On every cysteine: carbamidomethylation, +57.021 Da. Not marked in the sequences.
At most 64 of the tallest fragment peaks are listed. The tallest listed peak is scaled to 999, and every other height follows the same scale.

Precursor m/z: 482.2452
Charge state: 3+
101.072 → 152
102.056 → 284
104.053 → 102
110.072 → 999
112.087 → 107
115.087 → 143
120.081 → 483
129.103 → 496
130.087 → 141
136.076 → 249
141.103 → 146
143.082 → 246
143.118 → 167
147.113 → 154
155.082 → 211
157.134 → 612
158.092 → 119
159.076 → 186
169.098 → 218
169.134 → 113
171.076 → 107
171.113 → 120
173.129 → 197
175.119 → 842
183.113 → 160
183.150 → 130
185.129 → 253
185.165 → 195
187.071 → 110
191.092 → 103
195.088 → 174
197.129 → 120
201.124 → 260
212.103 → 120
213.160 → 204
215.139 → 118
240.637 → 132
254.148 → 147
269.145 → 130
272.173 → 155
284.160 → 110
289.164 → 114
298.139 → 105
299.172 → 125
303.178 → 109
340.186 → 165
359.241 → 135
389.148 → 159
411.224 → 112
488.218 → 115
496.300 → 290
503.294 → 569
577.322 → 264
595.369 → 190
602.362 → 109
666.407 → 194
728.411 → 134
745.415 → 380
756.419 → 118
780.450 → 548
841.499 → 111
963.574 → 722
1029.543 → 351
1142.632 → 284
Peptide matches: {"ICDVPNSGVTVQR": "90%"}
PTMs: only the fixed ones
Elemental formula: C59H101N19O21S
Calculated mass: 1443.7140 Da
Error: -0.2 ppm
Matched intensity: 17%
Cleavages seen: 6 of 12
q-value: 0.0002
Measured neutral mass: 1443.714 Da
Labelled peaks:
y1: 175.119
y4: 503.294
b3: 389.148
immonium Q: 101.072
y7-18: 728.411
y1-17: 158.092
b4: 488.218
y2: 303.178
y5: 602.362
immonium R-17: 112.087

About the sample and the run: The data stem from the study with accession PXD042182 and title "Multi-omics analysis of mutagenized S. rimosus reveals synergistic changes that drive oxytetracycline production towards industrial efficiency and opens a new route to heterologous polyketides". Sample organism: Streptomyces rimosus subsp. rimosus. Experimental condition: material: cells. The digesting enzyme was trypsin. Tandem mass spectra were obtained on Q Exactive HF. Fragments with a clear isotope pattern were recalculated as singly charged ions.